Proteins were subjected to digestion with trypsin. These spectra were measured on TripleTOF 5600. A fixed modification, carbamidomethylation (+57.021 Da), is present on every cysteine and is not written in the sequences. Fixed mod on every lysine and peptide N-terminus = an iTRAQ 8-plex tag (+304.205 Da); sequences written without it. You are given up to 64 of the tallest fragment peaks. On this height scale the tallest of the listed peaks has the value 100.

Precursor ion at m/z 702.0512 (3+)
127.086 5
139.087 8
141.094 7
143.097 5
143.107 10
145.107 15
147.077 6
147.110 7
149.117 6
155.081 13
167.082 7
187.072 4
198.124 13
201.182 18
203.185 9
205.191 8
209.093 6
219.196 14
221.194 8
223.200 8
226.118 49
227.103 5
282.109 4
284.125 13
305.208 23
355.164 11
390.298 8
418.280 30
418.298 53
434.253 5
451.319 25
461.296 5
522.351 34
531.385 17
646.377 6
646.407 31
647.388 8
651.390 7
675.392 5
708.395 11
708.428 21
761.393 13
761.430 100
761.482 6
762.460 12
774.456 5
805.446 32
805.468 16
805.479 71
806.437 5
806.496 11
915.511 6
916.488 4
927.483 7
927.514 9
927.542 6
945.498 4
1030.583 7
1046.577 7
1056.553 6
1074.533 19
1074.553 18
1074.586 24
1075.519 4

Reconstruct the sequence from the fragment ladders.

The precursor has m/z 702.0512 and charge 3+, which gives a neutral mass of 2103.132 Da.

Starting from water plus a proton (19.018), the y series reads from the C-terminus:
y1 451.319: +432.301 = K(+304.21)
y2 522.351: +71.032 = A
y3 651.390: +129.039 = E
y4 708.428: +57.038 = G
y5 805.468: +97.040 = P
y7 1030.583: +225.115 = a gap (could be P + Q, in either order)
From the end of the y ladder to the whole peptide (MH+): 1073.56 = a gap, not read here

The b ions, taken from the N-terminus, build up from a proton (1.007):
b1 418.298: +417.291 = L/I with the terminal +304.21
b2 531.385: +113.087 = L/I
b3 646.407: +115.022 = D
b4 761.430: +115.023 = D
b? 1074.553: +313.123 = a gap, not read here

That gives LLDD{313.123}{225.115}PGEAK; these steps do not settle the rest. L = Leu or Ile.

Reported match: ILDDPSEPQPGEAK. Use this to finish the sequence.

313.123 = PSE (calculated 313.127)
225.115 = PQ (calculated 225.111)
Calculated mass 2103.131 Da; observed 2103.132 Da.

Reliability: almost certain, 99%
What each peak is:
int. PGE 284.125
int. EPQ 355.164
a(1) 390.298
b(1) 418.298
y(1) 451.319
y(2) 522.351
b(2) 531.385
b(3) 646.407
y(3) 651.390
y(4) 708.428
b(4) 761.430
y(5) 805.468
y(6)-H2O 915.511
y(6)-NH3 916.488
b(6)-H2O 927.514
y(7) 1030.583
b(7)-H2O 1056.553
b(7) 1074.553